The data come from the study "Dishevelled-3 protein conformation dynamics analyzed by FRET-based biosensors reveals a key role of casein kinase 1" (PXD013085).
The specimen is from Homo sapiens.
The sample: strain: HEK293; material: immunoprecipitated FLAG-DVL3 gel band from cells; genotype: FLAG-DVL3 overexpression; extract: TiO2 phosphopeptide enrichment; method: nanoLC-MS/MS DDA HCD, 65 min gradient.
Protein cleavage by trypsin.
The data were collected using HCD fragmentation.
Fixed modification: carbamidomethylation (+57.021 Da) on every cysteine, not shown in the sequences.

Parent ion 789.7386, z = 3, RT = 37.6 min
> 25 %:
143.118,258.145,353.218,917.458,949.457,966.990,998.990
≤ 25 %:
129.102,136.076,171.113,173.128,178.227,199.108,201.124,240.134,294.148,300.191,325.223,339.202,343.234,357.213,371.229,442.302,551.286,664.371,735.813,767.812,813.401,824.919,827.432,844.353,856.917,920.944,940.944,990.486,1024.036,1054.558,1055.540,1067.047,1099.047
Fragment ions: y1-18 (129.102), immonium Y (136.076), a2 (143.118), b2 (171.113), internal IS-28 (173.128), internal IS (201.124), b3-18 (240.134), b3 (258.145), y2 (294.148), internal SIV (300.191), a4 (343.234), b4-18 (353.218), internal SIVG (357.213), b4 (371.229), y5 (551.286), y6 (664.371), y15^2 (813.401), y16-64^2 (824.919), y7 (827.432), y16^2 (856.917), y18-64^2 (917.458), y17^2 (920.944), y18-17^2 (940.944), y18^2 (949.457), y19-64^2 (966.990), y19-17^2 (990.486), y19^2 (998.990), y10 (1054.558), y20^2 (1055.540), y21-64^2 (1067.047), y21^2 (1099.047)
Plausible peptides:
#1 GISIVGQSNERGDGGIYIGSIM[Oxidation]K [99%]
Elemental formula: C100H167N29O35S
Monoisotopic mass: 2366.1900 Da
Precursor error: +1.7 ppm
Share of listed intensity explained: 90%
Cleavages seen: 12 of 22
Specificity: one end was not made by the enzyme
Residues whose order the peaks leave open: G1-I2, N9-D13, G14-I16, G19-I21, M22-K23